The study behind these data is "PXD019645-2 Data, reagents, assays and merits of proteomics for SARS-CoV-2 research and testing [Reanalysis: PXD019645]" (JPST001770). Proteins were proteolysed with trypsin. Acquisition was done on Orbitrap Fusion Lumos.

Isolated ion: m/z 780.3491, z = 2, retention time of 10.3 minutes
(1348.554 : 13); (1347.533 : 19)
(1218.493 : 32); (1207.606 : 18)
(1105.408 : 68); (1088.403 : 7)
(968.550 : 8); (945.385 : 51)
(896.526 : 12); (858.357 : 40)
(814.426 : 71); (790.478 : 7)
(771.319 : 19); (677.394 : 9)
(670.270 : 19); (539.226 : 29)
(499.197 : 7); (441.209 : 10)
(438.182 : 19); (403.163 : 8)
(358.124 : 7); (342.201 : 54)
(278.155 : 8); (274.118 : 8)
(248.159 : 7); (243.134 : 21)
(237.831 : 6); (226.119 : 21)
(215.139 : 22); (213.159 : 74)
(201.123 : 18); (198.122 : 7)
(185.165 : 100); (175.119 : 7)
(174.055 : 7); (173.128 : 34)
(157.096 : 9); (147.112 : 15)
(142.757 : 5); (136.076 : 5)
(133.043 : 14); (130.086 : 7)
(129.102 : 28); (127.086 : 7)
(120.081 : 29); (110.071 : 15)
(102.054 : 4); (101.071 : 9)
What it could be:
* VIELC(cam)SSTMTC(cam)MK (confidence 0.99)
Molecular formula: C62H110N16O22S4 | Monoisotopic mass: 1558.6863 Da | Mass error: -1.7 ppm | Bonds covered: 11 of 12
Marked peaks:
m/z 147.112: y1
m/z 278.155: y2
m/z 438.182: y3
m/z 539.226: y4
m/z 670.270: y5
m/z 771.319: y6
m/z 858.357: y7
m/z 945.385: y8
m/z 1105.408: y9
m/z 1218.493: y10
m/z 1347.533: y11
m/z 213.159: b2
m/z 342.201: b3
m/z 129.102: y1-H2O
m/z 130.086: y1-NH3
m/z 185.165: a2
m/z 215.139: IE-CO internal
m/z 243.134: IE internal
m/z 403.163: ELC(cam) internal
m/z 102.054: E immonium
m/z 133.043: C(cam) immonium